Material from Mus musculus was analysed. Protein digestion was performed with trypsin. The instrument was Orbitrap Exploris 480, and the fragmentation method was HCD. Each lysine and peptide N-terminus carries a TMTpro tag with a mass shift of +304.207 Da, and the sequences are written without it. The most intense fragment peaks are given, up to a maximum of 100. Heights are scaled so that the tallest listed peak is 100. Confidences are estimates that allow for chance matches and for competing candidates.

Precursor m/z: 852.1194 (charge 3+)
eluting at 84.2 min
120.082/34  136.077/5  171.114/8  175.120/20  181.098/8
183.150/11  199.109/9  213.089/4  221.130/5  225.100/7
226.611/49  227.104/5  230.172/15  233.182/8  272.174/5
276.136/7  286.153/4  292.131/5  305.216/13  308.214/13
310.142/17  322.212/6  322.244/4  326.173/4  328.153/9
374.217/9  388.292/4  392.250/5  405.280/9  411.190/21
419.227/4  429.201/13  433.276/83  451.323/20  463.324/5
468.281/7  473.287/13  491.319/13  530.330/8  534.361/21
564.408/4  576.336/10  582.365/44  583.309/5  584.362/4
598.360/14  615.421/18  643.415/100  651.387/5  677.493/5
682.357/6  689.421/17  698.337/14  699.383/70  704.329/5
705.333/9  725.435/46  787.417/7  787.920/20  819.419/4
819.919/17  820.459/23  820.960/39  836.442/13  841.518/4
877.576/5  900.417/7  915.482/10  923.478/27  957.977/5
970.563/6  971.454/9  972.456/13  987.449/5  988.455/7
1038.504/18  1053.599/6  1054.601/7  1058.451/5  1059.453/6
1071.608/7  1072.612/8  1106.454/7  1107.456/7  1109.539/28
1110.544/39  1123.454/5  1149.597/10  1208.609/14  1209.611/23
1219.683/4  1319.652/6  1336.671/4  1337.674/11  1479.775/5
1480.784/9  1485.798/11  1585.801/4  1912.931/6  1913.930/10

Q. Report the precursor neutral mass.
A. The expression (m/z − 1.00728) × 3 evaluates to 2553.336 Da.

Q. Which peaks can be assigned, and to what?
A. 120.08 is imm(F) | 175.12 is y1 | 286.15 is y2-NH3 | 305.22 is tag ion | 310.14 is internal PTE-H2O | 326.17 is internal PEV | 328.15 is internal PTE | 374.22 is y3 | 405.28 is a1 | 429.20 is internal PTET | 433.28 is b1 | 473.29 is y4 | 530.33 is b2 | 615.42 is a3 | 643.42 is b3 | 682.36 is y6-NH3 | 699.38 is y6 | 704.33 is internal PTETFQ | 819.42 is y7-NH3 | 836.44 is y7 | 841.52 is b5 | 923.48 is y8 | 970.56 is b6 | 1038.50 is y9 | 1053.60 is b7-H2O | 1054.60 is b7-H2O M+1 | 1071.61 is b7 | 1072.61 is b7 M+1 | 1109.54 is y10 | 1208.61 is y11 | 1319.65 is y12-NH3 | 1336.67 is y12

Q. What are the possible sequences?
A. QPIPTETFQVADSHPEVAQR, high, 99%